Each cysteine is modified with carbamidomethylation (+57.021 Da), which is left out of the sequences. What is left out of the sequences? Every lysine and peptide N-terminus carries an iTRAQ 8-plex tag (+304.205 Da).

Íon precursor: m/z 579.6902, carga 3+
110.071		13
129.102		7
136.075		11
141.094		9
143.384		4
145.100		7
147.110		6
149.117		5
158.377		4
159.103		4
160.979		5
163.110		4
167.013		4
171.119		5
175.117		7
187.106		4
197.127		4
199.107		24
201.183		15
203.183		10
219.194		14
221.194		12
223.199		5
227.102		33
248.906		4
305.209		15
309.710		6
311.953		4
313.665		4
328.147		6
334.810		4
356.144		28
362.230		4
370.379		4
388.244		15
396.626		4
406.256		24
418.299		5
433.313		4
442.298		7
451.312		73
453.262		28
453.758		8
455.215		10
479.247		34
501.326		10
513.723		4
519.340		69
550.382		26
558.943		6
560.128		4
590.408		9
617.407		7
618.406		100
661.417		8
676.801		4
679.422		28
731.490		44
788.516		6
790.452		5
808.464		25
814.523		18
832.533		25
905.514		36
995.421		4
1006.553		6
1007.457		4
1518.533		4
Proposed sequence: TIVLTPEQ[Deamidated]VK (99%)
PTMs: deamidation on Q8
Chemical formula: C65[13C]14H137N17[15N]2O23
Monoisotopic mass: 1736.0545 Da
Share of listed intensity explained: 66%
Backbone bonds with an ion: 9 of 9
From protein: Photosystem II extrinsic protein V (psbV, A0T0C6)
Position in protein: 44-53
Organism: Phaeodactylum tricornutum
Annotated peaks: int TP = 199.11 | int PE = 227.10 | whole tag = 305.21 | int TPE = 328.15 | int PEQ[Deamidated] = 356.14 | b1 = 406.26 | y1 = 451.31 | y5++ = 453.26 | b2-H2O = 501.33 | b2 = 519.34 | y2 = 550.38 | a3 = 590.41 | b3 = 618.41 | y3 = 679.42 | b4 = 731.49 | y4-H2O = 790.45 | y4 = 808.46 | b5-H2O = 814.52 | b5 = 832.53 | y5 = 905.51 | y6 = 1006.55

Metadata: Sample source (organism): Phaeodactylum tricornutum. Recorded for this sample: material: cells. Enzymatic digestion was performed using trypsin. Instrument | LTQ Orbitrap Velos.